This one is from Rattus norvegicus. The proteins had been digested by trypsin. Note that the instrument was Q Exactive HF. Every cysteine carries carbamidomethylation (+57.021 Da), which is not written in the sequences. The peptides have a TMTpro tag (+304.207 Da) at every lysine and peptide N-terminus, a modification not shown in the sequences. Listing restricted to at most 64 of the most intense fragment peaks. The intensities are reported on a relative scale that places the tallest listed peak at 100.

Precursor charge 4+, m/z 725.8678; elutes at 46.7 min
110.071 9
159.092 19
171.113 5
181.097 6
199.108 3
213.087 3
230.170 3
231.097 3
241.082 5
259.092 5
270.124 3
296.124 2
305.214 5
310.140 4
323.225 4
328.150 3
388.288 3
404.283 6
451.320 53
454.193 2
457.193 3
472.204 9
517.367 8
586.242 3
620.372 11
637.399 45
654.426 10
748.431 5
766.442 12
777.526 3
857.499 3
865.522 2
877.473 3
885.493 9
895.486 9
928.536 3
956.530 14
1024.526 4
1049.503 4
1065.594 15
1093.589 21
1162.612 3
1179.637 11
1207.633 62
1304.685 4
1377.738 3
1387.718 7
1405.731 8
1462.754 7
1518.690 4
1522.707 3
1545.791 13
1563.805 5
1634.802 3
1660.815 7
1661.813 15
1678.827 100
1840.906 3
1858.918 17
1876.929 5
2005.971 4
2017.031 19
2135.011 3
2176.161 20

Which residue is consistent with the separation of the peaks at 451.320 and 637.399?
The gap is 186.079, which matches tryptophan (W), residue mass 186.079.

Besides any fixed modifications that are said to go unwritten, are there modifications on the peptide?
Modifications to report: none.

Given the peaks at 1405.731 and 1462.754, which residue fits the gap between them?
Gap 57.023: glycine (G), residue mass 57.021.

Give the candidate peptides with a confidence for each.
- VLHACAHNPTGTDPTEEEWK 0.99

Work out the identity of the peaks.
[(110.071, "H immonium"), (159.092, "W immonium"), (171.113, "int PT-CO"), (181.097, "int PT-H2O"), (199.108, "int PT"), (213.087, "int DP"), (231.097, "int TE"), (241.082, "int EE-H2O"), (259.092, "int EE"), (305.214, "cleaved tag"), (310.140, "int PTE-H2O"), (328.150, "int PTE"), (404.283, "b1+"), (451.320, "y1+"), (457.193, "int PTEE"), (472.204, "int PTGTD"), (517.367, "b2+"), (620.372, "y2-NH3+"), (637.399, "y2+"), (654.426, "b3+"), (748.431, "y3-H2O+"), (766.442, "y3+"), (857.499, "a5+"), (877.473, "y4-H2O+"), (885.493, "b5+"), (895.486, "y4+"), (928.536, "a6+"), (956.530, "b6+"), (1024.526, "y5+"), (1065.594, "a7+"), (1093.589, "b7+"), (1179.637, "a8+"), (1207.633, "b8+"), (1304.685, "b9+"), (1377.738, "a10+"), (1387.718, "b10-H2O+"), (1405.731, "b10+"), (1462.754, "b11+"), (1545.791, "b12-H2O+"), (1563.805, "b12+"), (1660.815, "b13-H2O+"), (1661.813, "b13-NH3+"), (1678.827, "b13+"), (1858.918, "b15-H2O+"), (1876.929, "b15+"), (2005.971, "b16+"), (2135.011, "b17+")]

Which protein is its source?
Aspartate aminotransferase, cytoplasmic (Got1, P13221), residues 188 to 207.

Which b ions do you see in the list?
b1, b2, b3, b5, b6, b7, b8, b9, b10, b11, b12, b13, b15, b16 and b17.

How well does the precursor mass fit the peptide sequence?
With a calculated m/z of 725.8678, the error comes to 0.0 ppm.